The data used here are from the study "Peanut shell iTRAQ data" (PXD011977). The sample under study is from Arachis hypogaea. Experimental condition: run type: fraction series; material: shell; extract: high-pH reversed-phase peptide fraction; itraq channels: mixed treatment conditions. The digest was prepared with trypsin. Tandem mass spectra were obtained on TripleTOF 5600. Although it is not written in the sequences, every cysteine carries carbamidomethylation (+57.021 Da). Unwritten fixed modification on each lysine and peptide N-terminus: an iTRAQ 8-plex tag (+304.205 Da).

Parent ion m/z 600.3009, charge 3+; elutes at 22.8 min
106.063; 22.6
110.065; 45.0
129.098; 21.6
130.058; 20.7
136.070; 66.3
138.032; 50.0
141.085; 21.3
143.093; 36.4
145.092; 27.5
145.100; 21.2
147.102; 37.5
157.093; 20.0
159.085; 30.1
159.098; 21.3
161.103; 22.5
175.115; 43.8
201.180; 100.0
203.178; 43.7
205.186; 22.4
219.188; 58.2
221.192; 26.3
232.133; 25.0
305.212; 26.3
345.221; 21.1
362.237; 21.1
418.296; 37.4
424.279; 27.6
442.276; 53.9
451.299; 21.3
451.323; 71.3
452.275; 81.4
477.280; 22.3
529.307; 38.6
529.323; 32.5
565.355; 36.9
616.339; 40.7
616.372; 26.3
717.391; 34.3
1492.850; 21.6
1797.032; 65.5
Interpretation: FLGDDDDTSSPIGR
Chance of being right: 0.99
Modifications: only the fixed ones | Elemental formula: C69[13C]7H119N20[15N]O29 | Calculated mass: 1797.8688 Da | Matched intensity: 25% | Order taken from the database: G3-D7, I12-R14
Peak identities:
345.221	y3+
442.276	y4+
529.307	y5+
616.339	y6+
717.391	y7+
452.275	b1+
565.355	b2+
424.279	a1+
305.212	intact tag